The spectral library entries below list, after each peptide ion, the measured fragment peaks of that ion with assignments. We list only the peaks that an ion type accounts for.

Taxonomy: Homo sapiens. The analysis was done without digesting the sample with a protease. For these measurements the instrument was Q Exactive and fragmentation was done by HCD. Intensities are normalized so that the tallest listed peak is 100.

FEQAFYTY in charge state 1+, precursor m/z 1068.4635
120.081 75 Imm-F
136.075 39 Imm-Y
172.108 8 int. QA-CO
191.118 8 int. AF-CO
200.103 36 int. QA
219.113 23 int. AF
240.098 13 int. EQ-H2O
249.123 19 a2
258.108 16 int. EQ
265.118 21 y2-H2O
277.118 60 b2
283.128 23 y2
283.144 17 int. FY-CO
311.137 44 int. FY
329.143 18 int. EQA
347.171 37 int. QAF
382.176 21 int. AFY
394.175 7 int. FYT-H2O
405.176 100 b3
412.186 14 int. FYT
428.181 12 y3-H2O
448.218 15 a4
458.203 24 b4-H2O
459.185 7 b4-NH3
476.213 90 b4
483.225 11 int. AFYT
510.234 7 int. QAFY
575.249 11 y4-H2O
595.289 22 a5
605.270 8 b5-H2O
623.281 28 b5
758.348 6 a6
786.346 11 b6
How sure: 99%

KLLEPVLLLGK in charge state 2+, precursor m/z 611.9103
129.102 100 y1-H2O
130.086 5 y1-NH3
147.113 9 y1
186.124 7 y2-H2O
204.134 24 y2
224.176 6 b2-H2O
225.160 5 b2-NH3
242.186 9 b2
310.213 7 int. PVL
317.218 13 y3
337.260 3 b3-H2O
355.270 6 b3
423.296 9 int. PVLL
430.302 8 y4
484.313 8 b4
536.380 6 int. PVLLL
543.386 6 y5
603.398 5 precursor-NH3(2+)
680.437 4 b6
739.507 40 y7
793.518 12 b7
850.537 3 y8-H2O
868.550 16 y8
906.602 14 b8
981.634 44 y9
1019.685 8 b9
1094.718 22 y10
How sure: 99%

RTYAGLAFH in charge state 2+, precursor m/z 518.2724
110.071 41 Imm-H
112.087 2 Imm-R-NH3
120.081 36 Imm-F
136.075 8 Imm-Y
156.077 100 y1
242.150 2 int. AGL
285.134 4 y2-H2O
303.145 17 y2
374.182 3 y3
469.257 2 y4-H2O
549.275 5 b5
634.366 5 a6
662.362 10 b6
705.403 15 a7
716.372 3 b7-NH3
733.398 32 b7
852.472 44 a8
880.467 37 b8
How sure: 99%

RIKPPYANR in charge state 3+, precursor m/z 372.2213
127.086 21 b2-NH3(2+)
136.075 100 Imm-Y
157.108 13 y1-H2O
175.119 19 y1
248.174 70 b4(2+)
270.194 15 b2
296.700 13 b5(2+)
310.661 12 y5(2+)
359.187 31 y6(2+)
360.199 34 y3
398.287 59 b3
495.340 9 b4
523.262 47 y4
620.314 80 y5
717.367 9 y6
How sure: 99%